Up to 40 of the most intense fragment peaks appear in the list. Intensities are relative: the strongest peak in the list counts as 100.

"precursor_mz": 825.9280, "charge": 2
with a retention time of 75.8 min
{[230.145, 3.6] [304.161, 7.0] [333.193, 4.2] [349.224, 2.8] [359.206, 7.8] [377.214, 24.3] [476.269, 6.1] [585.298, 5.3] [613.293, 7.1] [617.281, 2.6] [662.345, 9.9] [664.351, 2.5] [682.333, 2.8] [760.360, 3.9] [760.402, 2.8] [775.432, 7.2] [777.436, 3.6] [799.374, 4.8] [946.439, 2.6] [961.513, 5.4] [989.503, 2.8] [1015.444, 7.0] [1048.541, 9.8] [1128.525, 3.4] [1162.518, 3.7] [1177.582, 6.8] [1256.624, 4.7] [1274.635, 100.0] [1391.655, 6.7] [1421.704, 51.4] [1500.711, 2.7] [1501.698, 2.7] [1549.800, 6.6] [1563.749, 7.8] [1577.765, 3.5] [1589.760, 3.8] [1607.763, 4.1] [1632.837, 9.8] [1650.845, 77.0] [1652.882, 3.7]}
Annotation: 476.27 y4 | 662.35 y5 | 775.43 y6 | 961.51 y7 | 1048.54 y8 | 1177.58 y9 | 1274.64 y10 | 1421.70 y11 | 1549.80 y12 | 377.21 b3 | 989.50 b8 | 1391.66 b11 | 1256.62 y10-H2O | 359.21 b3-H2O | 585.30 b5-H2O | 349.22 a3 | 1650.85 p | 613.29 int. PESWL | 799.37 int. PESWLW
What it could be:
- TKFPESWLWTDIK, 99%
Mods: none | Molecular formula: C80H115N17O21 | Calculated mass: 1649.8453 Da | Precursor error: -2.4 ppm | Cleavages seen: 10 of 12 | Protein: Complement C3-like (LOC116042833, A0A8C9WYS2) | Protein positions: 756-768 | Residues whose order the peaks leave open: T10-D11, I12-K13

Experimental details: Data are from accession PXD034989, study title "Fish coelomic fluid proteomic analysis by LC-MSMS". The proteins were cleaved with trypsin. Instrument used: timsTOF Pro.